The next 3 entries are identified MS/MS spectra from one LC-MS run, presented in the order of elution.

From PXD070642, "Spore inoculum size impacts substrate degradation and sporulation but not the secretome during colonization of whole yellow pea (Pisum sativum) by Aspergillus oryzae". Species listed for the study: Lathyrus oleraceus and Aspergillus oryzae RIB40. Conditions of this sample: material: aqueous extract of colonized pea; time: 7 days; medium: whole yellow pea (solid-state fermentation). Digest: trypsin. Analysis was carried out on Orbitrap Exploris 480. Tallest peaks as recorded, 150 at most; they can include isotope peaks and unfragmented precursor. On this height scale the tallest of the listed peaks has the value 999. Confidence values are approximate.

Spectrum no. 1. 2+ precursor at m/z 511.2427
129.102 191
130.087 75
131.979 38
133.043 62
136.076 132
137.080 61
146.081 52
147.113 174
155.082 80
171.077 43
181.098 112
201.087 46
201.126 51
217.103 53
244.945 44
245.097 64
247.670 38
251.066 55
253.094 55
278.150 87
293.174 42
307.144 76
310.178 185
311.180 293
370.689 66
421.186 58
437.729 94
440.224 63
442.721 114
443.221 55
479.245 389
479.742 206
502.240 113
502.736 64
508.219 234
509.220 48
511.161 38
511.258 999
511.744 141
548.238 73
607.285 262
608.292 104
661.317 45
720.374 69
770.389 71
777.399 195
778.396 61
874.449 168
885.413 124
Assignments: y1-18 129.10; y1-17 130.09; immonium C(cam) 133.04; y1 147.11; b2-64 181.10; a2 217.10; b2 245.10; y2 307.14; y3 421.19; y8^2 437.73; precursor-64^2 479.25; precursor-64^2+i 479.74; precursor-18^2 502.24; precursor-17^2 502.74; y4 508.22; y4+i 509.22; y5 607.29; y5+i 608.29; y6 720.37; y7 777.40; y7+i 778.40; y8 874.45
Rank 1: M[Oxidation]PGIVSNC[Carbamidomethyl]K
ID confidence: 99%
PTMs: oxidation on M1 and carbamidomethylation on C8; Theoretical neutral mass: 1020.4732 Da; Intensity explained: 48%; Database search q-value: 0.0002

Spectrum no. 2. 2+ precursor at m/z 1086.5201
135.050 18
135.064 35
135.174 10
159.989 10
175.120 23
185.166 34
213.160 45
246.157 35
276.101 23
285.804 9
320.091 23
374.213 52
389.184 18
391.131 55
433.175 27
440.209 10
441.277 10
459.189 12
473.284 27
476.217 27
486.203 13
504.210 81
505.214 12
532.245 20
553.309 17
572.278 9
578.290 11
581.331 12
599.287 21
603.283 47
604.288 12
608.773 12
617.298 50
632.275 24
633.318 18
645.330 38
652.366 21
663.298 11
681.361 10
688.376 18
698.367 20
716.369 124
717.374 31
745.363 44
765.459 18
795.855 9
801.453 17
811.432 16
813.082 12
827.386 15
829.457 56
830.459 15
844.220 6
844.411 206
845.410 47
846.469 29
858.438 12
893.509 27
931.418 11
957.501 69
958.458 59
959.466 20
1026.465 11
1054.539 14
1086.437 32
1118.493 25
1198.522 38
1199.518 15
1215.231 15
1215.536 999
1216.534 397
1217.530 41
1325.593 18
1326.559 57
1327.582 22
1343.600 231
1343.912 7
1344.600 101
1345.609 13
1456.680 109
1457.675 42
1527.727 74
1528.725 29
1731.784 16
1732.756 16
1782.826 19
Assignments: y1 175.12; a2 185.17; b2 213.16; y2 246.16; GM[Oxidation]A internal 276.10; DGM[Oxidation] internal 320.09; y3 374.21; GM[Oxidation]AL internal 389.18; DGM[Oxidation]A internal 391.13; IDGM[Oxidation] internal 433.18; b4 441.28; y4 473.28; b6-64 581.33; y5 633.32; b6 645.33; b7-64 652.37; a7 688.38; b7-18 698.37; b7 716.37; b7+i 717.37; b8-64 765.46; a8 801.45; b8-18 811.43; y7-17 827.39; b8 829.46; b8+i 830.46; y7 844.41; y7+i 845.41; b9-64 893.51; b9 957.50; y8 958.46; y8+i 959.47; y9 1118.49; y10-17 1198.52; y10-17+i 1199.52; y10 1215.54; y10+i 1216.53; y10+2i 1217.53; y11-17 1326.56; y11 1343.60; y11+i 1344.60; y11+2i 1345.61; y12 1456.68; y12+i 1457.68; y13 1527.73; y13+i 1528.73; y15 1731.78
Rank 1: LVIDGM[Oxidation]ALQPC[Carbamidomethyl]NPNC[Carbamidomethyl]VQAR
ID confidence: 99%
PTMs: oxidation on M6, carbamidomethylation on C11 and carbamidomethylation on C15; Theoretical neutral mass: 2171.0286 Da; Intensity explained: 82%; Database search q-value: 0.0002

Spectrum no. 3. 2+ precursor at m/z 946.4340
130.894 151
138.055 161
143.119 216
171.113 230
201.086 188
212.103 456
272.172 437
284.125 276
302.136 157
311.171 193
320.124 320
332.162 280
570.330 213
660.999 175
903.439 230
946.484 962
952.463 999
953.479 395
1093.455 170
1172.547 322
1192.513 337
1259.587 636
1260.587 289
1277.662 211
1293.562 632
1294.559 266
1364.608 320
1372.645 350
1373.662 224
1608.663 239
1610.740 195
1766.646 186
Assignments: a2 143.12; b2 171.11; y2 272.17; EAT-18 internal 284.13; EAT internal 302.14; y8 903.44; y10 1192.51; y11 1293.56; y11+i 1294.56; y12 1364.61; y14 1608.66
Rank 1: AVLDEATC[Carbamidomethyl]ESMDNALPR
ID confidence: 99%
PTMs: carbamidomethylation on C8; Theoretical neutral mass: 1890.8452 Da; Intensity explained: 32%; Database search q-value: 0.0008